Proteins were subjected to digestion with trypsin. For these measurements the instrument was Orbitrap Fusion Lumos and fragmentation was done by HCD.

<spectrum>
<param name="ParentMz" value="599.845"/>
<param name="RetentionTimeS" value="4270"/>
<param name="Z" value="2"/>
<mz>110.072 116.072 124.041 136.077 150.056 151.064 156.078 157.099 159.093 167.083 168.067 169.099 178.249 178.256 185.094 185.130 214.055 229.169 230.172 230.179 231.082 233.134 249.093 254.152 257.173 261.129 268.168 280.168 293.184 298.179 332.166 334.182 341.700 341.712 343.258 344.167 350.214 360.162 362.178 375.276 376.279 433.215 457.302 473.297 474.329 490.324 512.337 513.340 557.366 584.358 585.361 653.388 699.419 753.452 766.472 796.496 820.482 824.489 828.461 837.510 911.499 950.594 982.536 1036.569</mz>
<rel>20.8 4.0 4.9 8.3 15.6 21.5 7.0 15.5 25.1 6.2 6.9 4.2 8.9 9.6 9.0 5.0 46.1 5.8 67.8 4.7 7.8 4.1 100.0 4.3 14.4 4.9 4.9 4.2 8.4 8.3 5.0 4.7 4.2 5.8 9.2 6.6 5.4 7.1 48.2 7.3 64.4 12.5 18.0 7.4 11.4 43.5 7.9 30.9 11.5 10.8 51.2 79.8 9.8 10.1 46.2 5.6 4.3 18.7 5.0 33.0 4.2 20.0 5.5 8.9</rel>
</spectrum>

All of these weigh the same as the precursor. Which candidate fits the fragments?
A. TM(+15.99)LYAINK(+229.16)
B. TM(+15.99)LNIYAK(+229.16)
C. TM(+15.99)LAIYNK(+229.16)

The answer is C.

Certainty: 99%
Identified fragments:
136.077	imm. Y
185.094	b2-CH4SO
185.130	internal-LA
230.172	intact tag
231.082	b2-H2O
233.134	internal-M(+15.99)L-CO
249.093	b2
261.129	internal-M(+15.99)L
298.179	b3-CH4SO
332.166	internal-M(+15.99)LA
334.182	a3
344.167	b3-H2O
362.178	b3
376.279	y1
433.215	b4
473.297	y2-NH3
490.324	y2
653.388	y3
766.472	y4
820.482	y5-NH3
837.510	y5
950.594	y6